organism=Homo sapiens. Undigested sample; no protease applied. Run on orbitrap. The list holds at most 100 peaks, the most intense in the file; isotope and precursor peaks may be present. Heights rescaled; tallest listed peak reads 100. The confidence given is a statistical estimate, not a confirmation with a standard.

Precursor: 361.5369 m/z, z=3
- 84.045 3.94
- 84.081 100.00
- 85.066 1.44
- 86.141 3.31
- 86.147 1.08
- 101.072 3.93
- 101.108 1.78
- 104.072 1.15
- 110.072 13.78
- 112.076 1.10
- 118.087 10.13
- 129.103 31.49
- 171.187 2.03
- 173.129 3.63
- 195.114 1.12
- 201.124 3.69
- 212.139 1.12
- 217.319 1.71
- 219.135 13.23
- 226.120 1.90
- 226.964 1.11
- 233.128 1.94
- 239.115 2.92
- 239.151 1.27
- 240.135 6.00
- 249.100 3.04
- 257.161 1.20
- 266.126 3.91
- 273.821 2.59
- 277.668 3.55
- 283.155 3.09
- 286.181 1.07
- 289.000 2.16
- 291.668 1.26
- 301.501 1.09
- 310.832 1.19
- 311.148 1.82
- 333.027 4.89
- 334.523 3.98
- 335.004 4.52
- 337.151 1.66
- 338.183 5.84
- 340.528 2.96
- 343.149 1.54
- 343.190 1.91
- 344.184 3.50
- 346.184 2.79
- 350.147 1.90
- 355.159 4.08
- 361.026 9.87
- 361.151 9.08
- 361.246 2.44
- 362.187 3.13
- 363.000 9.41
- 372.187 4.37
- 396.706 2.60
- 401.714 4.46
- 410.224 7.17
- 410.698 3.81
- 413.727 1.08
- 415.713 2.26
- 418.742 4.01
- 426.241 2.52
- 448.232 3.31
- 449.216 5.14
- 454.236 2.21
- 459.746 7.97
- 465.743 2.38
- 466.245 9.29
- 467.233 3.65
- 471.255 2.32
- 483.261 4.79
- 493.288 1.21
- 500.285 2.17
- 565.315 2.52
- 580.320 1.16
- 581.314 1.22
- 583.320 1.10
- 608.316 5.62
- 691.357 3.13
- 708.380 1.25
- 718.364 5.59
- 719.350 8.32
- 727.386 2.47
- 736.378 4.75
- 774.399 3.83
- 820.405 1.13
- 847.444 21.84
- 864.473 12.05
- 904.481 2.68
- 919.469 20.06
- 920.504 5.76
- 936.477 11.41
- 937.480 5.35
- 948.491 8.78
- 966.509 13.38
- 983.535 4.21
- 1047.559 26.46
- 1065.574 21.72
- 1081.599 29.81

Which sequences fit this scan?
KQDKVQHTV (almost certain, 99%)

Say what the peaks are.
Q-NH3 immonium = 84.045, K-NH3 immonium = 84.081, Q immonium = 101.072, a1 = 101.108, H immonium = 110.072, y1 = 118.087, y2-H2O = 201.124, y2 = 219.135, b2-H2O = 239.151, b2-NH3 = 240.135, b2 = 257.161, b5-NH3^2 = 291.668, y3-H2O = 338.183, b3-NH3 = 355.159, b3 = 372.187, y7^2 = 413.727, y4-H2O = 466.245, int. QDKV = 471.255, b8^2 = 483.261, int. KVQH = 493.288, b4 = 500.285, y5-H2O = 565.315, y5 = 583.320, b7-NH3 = 847.444, b7 = 864.473, b8-NH3 = 948.491

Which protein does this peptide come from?
Ubiquitin carboxyl-terminal hydrolase 3 (USP3, Q9Y6I4), residues 76 to 84.

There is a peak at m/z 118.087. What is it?
m/z 118.087: y1, the last residue (V), charge 1+.

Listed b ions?
b2, b3, b4, b7 and b8.